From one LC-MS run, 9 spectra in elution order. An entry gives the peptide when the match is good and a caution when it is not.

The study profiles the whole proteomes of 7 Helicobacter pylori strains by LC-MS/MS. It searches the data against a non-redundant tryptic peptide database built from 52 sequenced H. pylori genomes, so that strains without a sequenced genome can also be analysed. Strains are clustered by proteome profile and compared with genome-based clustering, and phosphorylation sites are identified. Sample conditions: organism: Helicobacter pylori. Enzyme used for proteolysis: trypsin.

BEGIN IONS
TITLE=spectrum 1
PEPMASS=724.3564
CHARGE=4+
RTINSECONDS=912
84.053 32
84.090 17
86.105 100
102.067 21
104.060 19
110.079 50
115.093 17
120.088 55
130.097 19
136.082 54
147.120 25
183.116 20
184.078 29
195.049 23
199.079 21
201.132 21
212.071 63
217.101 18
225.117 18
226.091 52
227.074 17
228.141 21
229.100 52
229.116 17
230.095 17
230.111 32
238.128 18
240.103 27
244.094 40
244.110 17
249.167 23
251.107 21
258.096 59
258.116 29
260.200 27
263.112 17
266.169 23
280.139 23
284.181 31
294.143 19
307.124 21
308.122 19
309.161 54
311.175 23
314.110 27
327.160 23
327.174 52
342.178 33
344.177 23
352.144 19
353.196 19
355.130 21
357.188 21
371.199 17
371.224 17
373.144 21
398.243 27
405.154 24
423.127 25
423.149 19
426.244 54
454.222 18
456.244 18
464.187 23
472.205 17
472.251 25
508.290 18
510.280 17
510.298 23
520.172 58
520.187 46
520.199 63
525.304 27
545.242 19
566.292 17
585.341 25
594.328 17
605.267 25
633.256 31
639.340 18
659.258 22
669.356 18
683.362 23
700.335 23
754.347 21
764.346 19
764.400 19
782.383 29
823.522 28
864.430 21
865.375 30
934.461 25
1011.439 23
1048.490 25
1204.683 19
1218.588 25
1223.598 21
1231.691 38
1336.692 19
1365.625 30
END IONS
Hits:
1. ENIPTQVVSAPC[+57.0215]FDLLVEQDESYLK (confidence 99%)
Monoisotopic mass: 2893.4055 Da
Precursor mass error: -3.1 ppm
Source protein: Transketolase (tkt, A0ABD7CB53)
Measured neutral mass: 2893.396 Da
Matched peaks:
226.091,b2-H2O
227.074,b2-NH3
244.094,b2
260.200,y2
311.175,y5-H2O(2+)
357.188,b3
454.222,b4
510.298,y4
639.340,y5
683.362,b6
754.347,y6
764.400,b7-H2O
782.383,b7
864.430,b8-NH3
865.375,y7-NH3
1011.439,y8
1048.490,y18-NH3(2+)
1223.598,y10
1336.692,y11
Likely also present: NNLYGMIFGLNSFDITSHK, charge 3, m/z 724.36; its peaks: b3 342.178, y3 371.199, y4 472.251, y5 585.341, y8 934.461

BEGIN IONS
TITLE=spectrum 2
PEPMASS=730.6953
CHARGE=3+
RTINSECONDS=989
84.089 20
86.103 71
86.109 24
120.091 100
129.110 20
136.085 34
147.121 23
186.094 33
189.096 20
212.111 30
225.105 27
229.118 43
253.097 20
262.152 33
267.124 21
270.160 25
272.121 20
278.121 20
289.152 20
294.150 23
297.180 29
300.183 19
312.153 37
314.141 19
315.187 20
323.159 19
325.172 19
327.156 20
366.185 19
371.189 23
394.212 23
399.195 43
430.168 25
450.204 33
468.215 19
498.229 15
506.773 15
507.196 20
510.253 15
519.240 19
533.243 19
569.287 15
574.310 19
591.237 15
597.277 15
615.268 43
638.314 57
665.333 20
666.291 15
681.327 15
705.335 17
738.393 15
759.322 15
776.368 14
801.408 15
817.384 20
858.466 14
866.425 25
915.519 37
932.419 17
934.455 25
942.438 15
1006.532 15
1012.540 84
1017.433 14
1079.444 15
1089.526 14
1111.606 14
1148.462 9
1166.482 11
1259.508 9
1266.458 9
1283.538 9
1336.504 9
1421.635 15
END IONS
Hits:
1. [-17.0265]-QSLSSFANNFVPGGLNQALDK (confidence 90%)
Monoisotopic mass: 2189.0753 Da
Precursor mass error: -5.1 ppm
Measured neutral mass: 2189.064 Da
Matched peaks:
294.150,b3-H2O
312.153,b3
314.141,internal NQA
371.189,a4
399.195,b4
468.215,b5-H2O
506.773,y10(2+)
574.310,y5
615.268,b6-H2O
858.466,y8
915.519,y9
932.419,b9
1012.540,y10
1079.444,b10
1111.606,y11

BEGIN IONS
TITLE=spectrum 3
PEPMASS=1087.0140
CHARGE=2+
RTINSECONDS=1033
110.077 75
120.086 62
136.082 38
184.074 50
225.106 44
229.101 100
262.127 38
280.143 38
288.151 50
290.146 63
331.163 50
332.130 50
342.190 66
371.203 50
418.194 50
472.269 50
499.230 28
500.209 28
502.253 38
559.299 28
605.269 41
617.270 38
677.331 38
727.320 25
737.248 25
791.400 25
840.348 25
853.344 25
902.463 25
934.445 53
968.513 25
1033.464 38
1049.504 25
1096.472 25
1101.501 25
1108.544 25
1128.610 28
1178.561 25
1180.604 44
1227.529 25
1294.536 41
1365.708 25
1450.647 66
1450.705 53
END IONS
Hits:
1. NNLYGM[+15.9949]VFGLNSFDITSHK (confidence 90%)
Monoisotopic mass: 2172.0310 Da
Precursor mass error: -8.1 ppm
Measured neutral mass: 2172.013 Da
Matched peaks:
120.086,imm F
136.082,imm Y
229.101,b2
342.190,b3
371.203,y3
472.269,y4
934.445,y8
1108.544,b10-NH3
1365.708,y12

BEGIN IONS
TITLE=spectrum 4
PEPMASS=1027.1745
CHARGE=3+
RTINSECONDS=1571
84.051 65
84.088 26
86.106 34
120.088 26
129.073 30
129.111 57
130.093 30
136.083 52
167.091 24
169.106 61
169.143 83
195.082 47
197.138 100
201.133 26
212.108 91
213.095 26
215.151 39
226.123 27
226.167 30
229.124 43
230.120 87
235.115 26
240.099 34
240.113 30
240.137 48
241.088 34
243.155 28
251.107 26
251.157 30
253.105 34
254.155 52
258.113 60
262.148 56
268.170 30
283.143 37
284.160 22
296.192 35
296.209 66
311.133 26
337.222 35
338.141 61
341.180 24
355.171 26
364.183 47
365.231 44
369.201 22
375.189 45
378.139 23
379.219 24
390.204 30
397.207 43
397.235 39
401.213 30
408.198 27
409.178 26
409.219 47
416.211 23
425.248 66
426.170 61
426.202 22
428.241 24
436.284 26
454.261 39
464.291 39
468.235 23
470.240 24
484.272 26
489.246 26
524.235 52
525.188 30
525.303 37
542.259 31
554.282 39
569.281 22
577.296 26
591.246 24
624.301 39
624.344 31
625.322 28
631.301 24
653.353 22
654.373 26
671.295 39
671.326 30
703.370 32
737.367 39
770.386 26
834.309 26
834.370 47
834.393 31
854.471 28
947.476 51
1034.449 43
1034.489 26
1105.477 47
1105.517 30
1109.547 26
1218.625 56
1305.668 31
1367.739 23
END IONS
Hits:
1. QEPAPVVEEKPAVESGTIIASIYFDFDK (confidence 90%)
Monoisotopic mass: 3078.5437 Da
Precursor mass error: -13.7 ppm
Measured neutral mass: 3078.502 Da
Matched peaks:
230.120,a2
240.099,b2-H2O
241.088,b2-NH3
258.113,b2
262.148,y2
268.170,internal APV
338.141,b3-NH3
355.171,b3
397.207,internal PAVE
408.198,b4-H2O
409.178,b4-NH3
409.219,y3
425.248,internal PVVE
426.170,internal YFD
426.202,b4
464.291,internal PAPVV
524.235,y4
554.282,b10(2+)
671.295,y5
703.370,b7-H2O
834.370,y6
947.476,y7
1034.489,y8
1105.517,y9
1218.625,y10

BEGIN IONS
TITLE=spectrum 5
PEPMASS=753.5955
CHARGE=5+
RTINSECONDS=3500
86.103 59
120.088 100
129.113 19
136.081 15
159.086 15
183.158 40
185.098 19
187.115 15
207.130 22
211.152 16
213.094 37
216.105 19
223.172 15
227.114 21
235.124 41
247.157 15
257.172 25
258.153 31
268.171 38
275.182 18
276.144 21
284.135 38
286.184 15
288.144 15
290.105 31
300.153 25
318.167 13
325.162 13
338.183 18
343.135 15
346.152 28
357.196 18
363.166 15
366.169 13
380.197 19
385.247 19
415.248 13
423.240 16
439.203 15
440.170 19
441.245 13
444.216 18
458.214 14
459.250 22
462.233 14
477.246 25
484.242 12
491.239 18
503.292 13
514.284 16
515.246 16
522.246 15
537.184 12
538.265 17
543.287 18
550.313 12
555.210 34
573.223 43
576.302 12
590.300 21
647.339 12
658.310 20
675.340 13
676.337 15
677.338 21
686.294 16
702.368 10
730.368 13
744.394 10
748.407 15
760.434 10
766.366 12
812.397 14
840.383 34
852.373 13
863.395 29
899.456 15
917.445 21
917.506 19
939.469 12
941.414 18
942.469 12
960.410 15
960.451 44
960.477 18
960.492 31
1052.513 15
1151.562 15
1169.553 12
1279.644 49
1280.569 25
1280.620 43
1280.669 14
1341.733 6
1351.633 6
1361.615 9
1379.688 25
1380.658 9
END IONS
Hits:
1. VSVVFQSFGFVPIETPHLEYAETLLPDASSDIQK (confidence 90%)
Monoisotopic mass: 3762.9033 Da
Precursor mass error: +10.0 ppm
Source protein: Histidine--tRNA ligase (hisS, A0A1A9HCZ0)
Measured neutral mass: 3762.941 Da
Matched peaks:
136.081,imm Y
187.115,b2
258.153,y2-NH3
268.171,b3-H2O
275.182,y2
286.184,b3
366.169,y7-NH3(2+)
385.247,b4
503.292,y4
514.284,b5-H2O
590.300,y5
677.338,y6
730.368,b7-NH3
744.394,y14(2+)
748.407,y7
863.395,y8
942.469,y9-H2O
960.451,y9
1280.620,b23-H2O(2+)

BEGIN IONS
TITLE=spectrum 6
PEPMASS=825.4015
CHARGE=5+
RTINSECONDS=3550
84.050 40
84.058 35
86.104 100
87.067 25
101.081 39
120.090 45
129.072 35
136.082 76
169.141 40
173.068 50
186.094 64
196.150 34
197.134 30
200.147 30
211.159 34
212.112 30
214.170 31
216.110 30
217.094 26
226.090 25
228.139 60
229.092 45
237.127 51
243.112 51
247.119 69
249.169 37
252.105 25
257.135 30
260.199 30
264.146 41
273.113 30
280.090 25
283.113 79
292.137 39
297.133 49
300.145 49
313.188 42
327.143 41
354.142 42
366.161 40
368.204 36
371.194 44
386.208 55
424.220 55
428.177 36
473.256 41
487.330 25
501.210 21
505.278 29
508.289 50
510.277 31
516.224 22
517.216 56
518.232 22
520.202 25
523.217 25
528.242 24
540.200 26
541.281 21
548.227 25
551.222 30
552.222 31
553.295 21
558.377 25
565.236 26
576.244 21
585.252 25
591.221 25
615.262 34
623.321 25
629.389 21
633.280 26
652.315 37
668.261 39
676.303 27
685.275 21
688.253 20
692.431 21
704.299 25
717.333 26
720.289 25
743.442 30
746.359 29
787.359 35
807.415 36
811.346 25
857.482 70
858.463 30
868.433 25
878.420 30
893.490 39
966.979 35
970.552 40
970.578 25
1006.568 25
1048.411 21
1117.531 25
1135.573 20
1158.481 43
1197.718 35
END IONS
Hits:
1. NGTSGASGATGQNGQTYSEQAIQYLQGQQNILNNAANLLK (confidence 50%)
2. NGASGTSGATGQNGQTYSQQAIQYLQGQQNILNNAANLLK selected as M+1 (confidence 5%)
The fragments do not clearly separate these candidates.
Measured neutral mass: 4121.971 Da
Matched peaks, taking the likeliest candidate:
260.199,y2
273.113,b3
487.330,y4
558.377,y5
615.262,b8-NH3
629.389,y6
685.275,b9-H2O
743.442,y7
787.359,b10-NH3
857.482,y8
970.578,y9
1197.718,y11

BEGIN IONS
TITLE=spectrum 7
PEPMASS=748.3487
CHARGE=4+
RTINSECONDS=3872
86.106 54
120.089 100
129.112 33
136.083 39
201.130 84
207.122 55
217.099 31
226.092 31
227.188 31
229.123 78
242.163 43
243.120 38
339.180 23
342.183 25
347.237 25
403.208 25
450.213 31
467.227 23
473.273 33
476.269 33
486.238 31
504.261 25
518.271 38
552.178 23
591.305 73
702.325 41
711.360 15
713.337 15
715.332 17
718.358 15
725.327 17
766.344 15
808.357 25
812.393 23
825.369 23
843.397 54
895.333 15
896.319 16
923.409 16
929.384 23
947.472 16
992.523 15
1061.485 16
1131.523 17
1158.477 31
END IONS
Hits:
1. DLMLQNQIFSFVSQYDNNNQDESLK (confidence 90%)
Monoisotopic mass: 2989.3764 Da
Precursor mass error: -3.6 ppm
Measured neutral mass: 2989.366 Da
Matched peaks:
201.130,a2
229.123,b2
347.237,y3
476.269,y4
591.305,y5
702.325,y6-NH3
715.332,b6
725.327,y12-H2O(2+)
825.369,b7-H2O
843.397,b7
947.472,y8
1061.485,y9
1158.477,y10-H2O

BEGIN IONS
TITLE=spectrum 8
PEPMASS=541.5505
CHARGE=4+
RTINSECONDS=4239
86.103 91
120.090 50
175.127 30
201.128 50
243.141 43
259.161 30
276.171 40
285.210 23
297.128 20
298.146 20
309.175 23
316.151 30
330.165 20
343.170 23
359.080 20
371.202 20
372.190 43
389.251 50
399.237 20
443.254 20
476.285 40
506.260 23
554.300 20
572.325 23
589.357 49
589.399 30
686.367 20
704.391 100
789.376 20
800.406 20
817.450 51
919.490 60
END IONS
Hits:
1. KNEVTSFIEQGLLDLSITR (confidence 99%)
Monoisotopic mass: 2162.1583 Da
Precursor mass error: +6.7 ppm
Source protein: Methionine--tRNA ligase (metG, P56127)
Measured neutral mass: 2162.173 Da
Matched peaks:
243.141,b2
276.171,y2
298.146,internal DLS-H2O
316.151,internal DLS
330.165,b6(2+)
372.190,b3
389.251,y3
476.285,y4
554.300,b5-H2O
572.325,b5
589.357,y5
686.367,y6-H2O
704.391,y6
789.376,b7-NH3
817.450,y7
919.490,b8

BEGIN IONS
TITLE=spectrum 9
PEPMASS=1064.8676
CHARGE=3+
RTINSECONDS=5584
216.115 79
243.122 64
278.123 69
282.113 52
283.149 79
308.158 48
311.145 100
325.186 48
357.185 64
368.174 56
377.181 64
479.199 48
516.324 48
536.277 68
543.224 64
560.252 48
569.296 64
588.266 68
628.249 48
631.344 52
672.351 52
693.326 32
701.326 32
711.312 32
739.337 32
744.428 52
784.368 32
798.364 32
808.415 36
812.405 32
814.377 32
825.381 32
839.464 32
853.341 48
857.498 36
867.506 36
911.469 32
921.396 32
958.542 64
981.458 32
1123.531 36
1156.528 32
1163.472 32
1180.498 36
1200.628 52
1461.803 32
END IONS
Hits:
1. LNTTYNYFYLDLPLNFNQTLLDQIQK (confidence 90%)
Monoisotopic mass: 3191.6179 Da
Precursor mass error: -11.6 ppm
Measured neutral mass: 3191.581 Da
Matched peaks:
325.186,internal PLN
516.324,y4
631.344,y5
744.428,y6
853.341,b7-NH3
857.498,y7
958.542,y8
1163.472,b9-NH3
1180.498,b9
1200.628,y10
1461.803,y12